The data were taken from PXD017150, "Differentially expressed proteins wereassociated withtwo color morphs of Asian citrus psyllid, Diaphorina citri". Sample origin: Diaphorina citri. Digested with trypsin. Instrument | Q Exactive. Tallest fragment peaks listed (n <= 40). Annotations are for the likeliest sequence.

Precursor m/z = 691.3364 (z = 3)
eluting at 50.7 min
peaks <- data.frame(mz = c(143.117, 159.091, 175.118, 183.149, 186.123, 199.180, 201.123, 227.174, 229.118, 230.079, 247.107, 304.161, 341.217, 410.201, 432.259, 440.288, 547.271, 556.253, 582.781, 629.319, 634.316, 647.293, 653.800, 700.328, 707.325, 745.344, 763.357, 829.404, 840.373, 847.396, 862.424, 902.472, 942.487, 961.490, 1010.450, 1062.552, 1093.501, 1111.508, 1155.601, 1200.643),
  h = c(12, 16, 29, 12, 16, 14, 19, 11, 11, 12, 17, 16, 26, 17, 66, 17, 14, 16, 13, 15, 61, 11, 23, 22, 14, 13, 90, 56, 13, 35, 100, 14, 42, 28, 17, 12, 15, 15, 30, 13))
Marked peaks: y1 (175.118), y4 (432.259), y6 (634.316), y7 (763.357), y8 (862.424), y9 (961.490), y10 (1062.552), b7 (700.328), b8 (847.396), b9 (1010.450), b10 (1111.508), b10++ (556.253), y7-H2O (745.344), b10-H2O (1093.501), b16-H2O++ (840.373), int. TV (201.123), int. VE (229.118)
Interpretation: DGDKVQGFYTVVESDGSLR
ID confidence: 99%
Could also be: n/a
Modified residues: none
Elemental formula: C89H138N24O33
Explained intensity: 57%
Bond coverage: 9 of 18
Organism: Diaphorina citri
Measured neutral mass: 2070.987 Da